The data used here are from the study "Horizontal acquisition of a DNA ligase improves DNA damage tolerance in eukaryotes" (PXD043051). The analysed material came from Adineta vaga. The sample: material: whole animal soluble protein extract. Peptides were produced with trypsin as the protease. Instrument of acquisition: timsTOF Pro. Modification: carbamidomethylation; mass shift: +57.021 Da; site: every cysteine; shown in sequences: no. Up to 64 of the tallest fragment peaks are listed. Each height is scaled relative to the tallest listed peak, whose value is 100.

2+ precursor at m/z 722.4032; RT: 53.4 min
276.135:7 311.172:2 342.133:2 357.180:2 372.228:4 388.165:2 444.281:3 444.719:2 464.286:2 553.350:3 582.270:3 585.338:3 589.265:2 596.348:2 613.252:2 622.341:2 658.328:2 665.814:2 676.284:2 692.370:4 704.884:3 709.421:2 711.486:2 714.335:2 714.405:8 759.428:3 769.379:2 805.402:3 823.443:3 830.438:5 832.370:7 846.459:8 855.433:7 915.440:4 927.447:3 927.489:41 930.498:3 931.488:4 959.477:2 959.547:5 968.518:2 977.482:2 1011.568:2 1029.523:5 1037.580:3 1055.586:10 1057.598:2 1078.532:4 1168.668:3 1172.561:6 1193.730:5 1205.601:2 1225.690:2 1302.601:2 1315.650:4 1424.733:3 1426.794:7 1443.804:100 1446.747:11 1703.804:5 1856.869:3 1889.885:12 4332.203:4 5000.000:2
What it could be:
1) FQLKPDELNALR (very likely)
Formula: C65H106N18O19
Theoretical neutral mass: 1442.7882 Da
Share of listed intensity explained: 46%
Backbone bonds with an ion: 4 of 11
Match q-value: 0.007
Precursor neutral mass: 1442.792 Da
Residues whose order the peaks leave open: F1-Q2, D6-R12
Peaks accounted for: 276.14 = b2, 830.44 = y7, 927.49 = y8, 1037.58 = y9-H2O, 1055.59 = y9, 1168.67 = y10, 1443.80 = parent